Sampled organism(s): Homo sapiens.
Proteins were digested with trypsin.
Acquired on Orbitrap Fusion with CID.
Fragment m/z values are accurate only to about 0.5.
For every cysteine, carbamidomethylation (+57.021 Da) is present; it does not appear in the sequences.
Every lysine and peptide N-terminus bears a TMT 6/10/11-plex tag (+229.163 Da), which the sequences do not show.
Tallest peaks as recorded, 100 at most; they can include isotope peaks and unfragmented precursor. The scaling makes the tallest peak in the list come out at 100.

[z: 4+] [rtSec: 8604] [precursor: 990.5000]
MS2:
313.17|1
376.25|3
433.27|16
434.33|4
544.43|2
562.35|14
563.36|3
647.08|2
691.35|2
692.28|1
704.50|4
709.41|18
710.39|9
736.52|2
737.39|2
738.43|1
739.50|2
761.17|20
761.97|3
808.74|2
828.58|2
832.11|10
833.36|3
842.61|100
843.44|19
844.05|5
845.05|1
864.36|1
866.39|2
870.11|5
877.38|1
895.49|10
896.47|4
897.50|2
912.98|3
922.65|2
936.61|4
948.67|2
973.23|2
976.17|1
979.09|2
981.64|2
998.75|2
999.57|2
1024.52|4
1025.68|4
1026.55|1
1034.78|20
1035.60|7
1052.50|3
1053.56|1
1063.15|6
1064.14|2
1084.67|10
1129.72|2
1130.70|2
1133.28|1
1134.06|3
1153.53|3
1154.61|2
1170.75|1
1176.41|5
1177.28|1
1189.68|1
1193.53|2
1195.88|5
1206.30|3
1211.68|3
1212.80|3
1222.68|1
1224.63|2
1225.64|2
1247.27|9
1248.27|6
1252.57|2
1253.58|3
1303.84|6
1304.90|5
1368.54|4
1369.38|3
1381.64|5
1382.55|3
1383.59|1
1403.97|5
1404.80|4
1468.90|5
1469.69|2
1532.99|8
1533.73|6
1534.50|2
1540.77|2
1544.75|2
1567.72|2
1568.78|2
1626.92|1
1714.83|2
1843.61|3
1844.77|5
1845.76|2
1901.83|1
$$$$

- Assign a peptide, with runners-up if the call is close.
  KSDLFQDDLYPDTAGPEAALEAEEWFEGK - confident

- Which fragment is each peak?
  376.25 y1, 433.27 y2, 562.35 y3, 709.41 y4, 895.49 y5, 1024.52 y6, 1153.53 y7, 1224.63 y8, 647.08 b7++, 704.50 b8++, 761.17 b9++, 842.61 b10++, 948.67 b12++, 1034.78 b14++, 1063.15 b15++, 1247.27 b19++, 1303.84 b20++, 1368.54 b21++, 1403.97 b22++, 1532.99 b24++, 544.43 y3-H2O, 691.35 y4-H2O, 434.33 y2 isotope, 563.36 y3 isotope, 710.39 y4 isotope, 896.47 y5 isotope, 1154.61 y7 isotope, 1225.64 y8 isotope